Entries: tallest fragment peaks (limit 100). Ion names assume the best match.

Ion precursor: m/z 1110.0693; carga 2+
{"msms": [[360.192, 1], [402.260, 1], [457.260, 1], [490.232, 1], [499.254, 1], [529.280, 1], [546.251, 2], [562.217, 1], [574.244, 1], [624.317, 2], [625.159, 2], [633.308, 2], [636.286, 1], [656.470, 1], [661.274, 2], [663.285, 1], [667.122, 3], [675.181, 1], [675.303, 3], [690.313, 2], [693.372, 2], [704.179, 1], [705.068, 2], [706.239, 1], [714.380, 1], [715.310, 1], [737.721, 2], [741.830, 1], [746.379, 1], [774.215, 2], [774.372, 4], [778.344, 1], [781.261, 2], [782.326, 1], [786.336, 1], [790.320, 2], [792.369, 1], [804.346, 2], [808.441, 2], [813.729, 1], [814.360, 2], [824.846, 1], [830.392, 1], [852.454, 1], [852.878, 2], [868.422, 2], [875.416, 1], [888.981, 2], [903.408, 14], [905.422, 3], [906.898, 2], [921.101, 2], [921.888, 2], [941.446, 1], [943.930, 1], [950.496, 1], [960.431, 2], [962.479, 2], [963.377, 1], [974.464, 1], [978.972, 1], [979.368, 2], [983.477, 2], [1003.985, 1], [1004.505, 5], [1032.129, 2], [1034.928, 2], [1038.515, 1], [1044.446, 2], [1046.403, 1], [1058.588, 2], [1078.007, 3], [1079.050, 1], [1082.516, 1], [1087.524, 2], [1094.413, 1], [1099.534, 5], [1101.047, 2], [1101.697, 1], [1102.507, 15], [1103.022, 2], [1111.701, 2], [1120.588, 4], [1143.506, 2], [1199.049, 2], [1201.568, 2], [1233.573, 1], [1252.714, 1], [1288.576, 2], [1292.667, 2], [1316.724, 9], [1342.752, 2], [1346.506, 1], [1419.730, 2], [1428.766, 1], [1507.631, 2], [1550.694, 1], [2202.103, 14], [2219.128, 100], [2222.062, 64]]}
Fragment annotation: {"b3+": 360.192, "b5+": 546.251, "b6+": 675.303, "y15-H2O++": 714.380, "b7+": 774.372, "a8+": 875.416, "b8+": 903.408, "y10+": 950.496, "y20++": 1003.985, "b10+": 1099.534, "precursor-H2O++": 1101.047, "y12+": 1120.588, "y14-CH4SO+": 1252.714, "y14+": 1316.724, "y15-NH3+": 1428.766, "precursor+": 2219.128}
Top candidate: VIM[+15.9949]GEEVEPVGLM[+15.9949]TGSGVVGVK (90%)
Formula: C95H163N23O33S2 | Calculated mass: 2218.1225 Da | Error: +0.7 ppm | Explained intensity: 41% | Bonds covered: 8 of 21 | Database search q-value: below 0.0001 | Protein: Multifunctional protein CAD (CAD, P27708) | Observed mass: 2218.124 Da | Order not fixed by the main ion series: V1-I2, G4-E5, P9-V10, G11-L12, M13-K22

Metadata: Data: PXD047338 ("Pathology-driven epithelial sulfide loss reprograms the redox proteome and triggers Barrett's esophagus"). The sample was obtained from Homo sapiens. Sample conditions: material: esophageal biopsy. Proteins were proteolysed with trypsin. The data come from timsTOF Pro 2.